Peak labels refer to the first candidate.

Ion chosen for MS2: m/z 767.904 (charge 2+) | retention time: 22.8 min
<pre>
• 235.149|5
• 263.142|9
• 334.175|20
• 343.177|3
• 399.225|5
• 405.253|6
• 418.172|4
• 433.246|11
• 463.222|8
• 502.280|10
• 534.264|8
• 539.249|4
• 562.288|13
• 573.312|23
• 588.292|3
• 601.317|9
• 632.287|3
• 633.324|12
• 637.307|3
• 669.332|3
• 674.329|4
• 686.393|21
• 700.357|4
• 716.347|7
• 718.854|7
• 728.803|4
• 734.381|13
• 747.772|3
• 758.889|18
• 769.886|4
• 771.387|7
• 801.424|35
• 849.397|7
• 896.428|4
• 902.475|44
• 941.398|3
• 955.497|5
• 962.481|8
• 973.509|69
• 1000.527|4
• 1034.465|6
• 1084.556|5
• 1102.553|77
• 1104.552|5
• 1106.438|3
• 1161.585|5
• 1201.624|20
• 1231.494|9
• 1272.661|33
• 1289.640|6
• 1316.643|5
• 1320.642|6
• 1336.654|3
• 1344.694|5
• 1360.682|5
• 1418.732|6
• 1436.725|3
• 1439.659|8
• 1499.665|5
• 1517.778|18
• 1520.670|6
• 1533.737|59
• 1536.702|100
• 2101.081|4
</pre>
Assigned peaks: 263.142 b2 | 334.175 b3 | 405.253 a4 | 433.246 b4 | 463.222 int(YAVE) | 502.280 y4 | 562.288 b5 | 573.312 y5 | 601.317 y11²⁺ | 633.324 b6 | 686.393 y6 | 734.381 b7 | 758.889 parent-H2O²⁺ | 801.424 y7 | 849.397 b8 | 902.475 y8 | 955.497 y9-H2O | 962.481 b9 | 973.509 y9 | 1084.556 y10-H2O | 1102.553 y10 | 1161.585 b11 | 1201.624 y11 | 1272.661 y12 | 1289.640 b12 | 1360.682 b13
Putative IDs:
1. VYAVEATDIAQQAR (confidence 0.99)
Intensity explained: 59%
Backbone bonds with an ion: 12 of 13
Observed mass: 1533.793 Da
Residues whose order the peaks leave open: V1-Y2

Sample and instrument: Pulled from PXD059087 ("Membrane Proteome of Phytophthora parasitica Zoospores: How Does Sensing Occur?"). Sample species: Phytophthora nicotianae. Sample details: material: zoospore flagella membrane fraction; time: zoospore stage; medium: V8 liquid medium, then 2% water agar for 7 days, zoospores released in water; extract: membrane-enriched (Mem-PER), SDS-PAGE gel band in-gel tryptic digest. Digestion was done with trypsin. What were the spectra measured on? timsTOF Pro.